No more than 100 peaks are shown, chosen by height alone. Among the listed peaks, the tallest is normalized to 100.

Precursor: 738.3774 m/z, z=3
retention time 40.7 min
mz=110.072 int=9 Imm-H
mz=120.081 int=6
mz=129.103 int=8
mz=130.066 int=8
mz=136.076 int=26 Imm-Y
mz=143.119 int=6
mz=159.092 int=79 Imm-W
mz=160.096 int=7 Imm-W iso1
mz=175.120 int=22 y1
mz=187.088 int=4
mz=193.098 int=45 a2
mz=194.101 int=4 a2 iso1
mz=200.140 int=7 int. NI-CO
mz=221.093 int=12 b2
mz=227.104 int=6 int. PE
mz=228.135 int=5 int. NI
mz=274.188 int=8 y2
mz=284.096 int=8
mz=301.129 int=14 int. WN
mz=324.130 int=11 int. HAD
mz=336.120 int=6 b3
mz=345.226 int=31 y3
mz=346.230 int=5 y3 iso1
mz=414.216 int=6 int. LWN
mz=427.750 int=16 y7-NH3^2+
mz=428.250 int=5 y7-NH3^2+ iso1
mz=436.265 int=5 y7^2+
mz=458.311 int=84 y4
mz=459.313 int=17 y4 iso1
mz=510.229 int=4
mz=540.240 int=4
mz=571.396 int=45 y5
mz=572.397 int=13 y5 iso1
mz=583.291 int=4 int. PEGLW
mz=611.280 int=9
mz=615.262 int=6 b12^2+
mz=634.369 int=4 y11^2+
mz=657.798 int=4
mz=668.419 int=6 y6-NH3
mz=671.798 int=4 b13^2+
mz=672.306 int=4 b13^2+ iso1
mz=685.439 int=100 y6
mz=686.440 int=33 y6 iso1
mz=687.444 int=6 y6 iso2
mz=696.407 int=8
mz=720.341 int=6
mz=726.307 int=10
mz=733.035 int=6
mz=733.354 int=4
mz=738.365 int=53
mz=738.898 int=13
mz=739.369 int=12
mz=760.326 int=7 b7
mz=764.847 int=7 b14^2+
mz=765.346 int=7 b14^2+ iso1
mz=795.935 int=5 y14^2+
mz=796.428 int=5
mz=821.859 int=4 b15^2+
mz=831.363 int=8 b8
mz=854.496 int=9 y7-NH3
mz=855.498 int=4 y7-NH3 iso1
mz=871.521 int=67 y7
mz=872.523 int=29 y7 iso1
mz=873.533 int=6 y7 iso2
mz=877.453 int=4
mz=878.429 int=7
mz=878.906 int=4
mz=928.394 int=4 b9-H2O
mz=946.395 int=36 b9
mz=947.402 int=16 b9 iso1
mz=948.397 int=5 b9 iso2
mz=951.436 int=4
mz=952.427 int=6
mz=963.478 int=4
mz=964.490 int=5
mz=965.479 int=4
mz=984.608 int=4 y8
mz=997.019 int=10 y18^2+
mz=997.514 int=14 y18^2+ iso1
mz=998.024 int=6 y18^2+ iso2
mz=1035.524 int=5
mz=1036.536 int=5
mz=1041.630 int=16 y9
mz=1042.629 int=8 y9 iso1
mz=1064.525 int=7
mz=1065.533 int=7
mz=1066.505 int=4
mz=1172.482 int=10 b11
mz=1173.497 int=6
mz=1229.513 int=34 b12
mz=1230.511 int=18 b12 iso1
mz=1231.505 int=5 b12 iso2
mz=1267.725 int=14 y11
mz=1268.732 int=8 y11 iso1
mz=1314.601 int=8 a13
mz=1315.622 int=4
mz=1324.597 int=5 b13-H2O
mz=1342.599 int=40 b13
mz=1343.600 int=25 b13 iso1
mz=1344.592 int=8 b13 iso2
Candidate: GYDTSVHADPEGLWNIIAVR - firm, 99%
Elemental formula: C99H149N27O31; Error: +8.6 ppm; Cleavages seen: 15 of 19; Order taken from the database: G1-Y2, T4-V6, P10-E11

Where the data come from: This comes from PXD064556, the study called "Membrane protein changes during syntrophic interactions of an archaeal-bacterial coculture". Species listed for the study: Nitratidesulfovibrio vulgaris str. Hildenborough and Methanococcus maripaludis S2. Sample details: material: whole cells; medium: CCMA medium, anaerobic, 37 °C; time: stationary phase. Proteins were digested with trypsin. The instrument was Orbitrap Exploris 480, and the fragmentation method was HCD.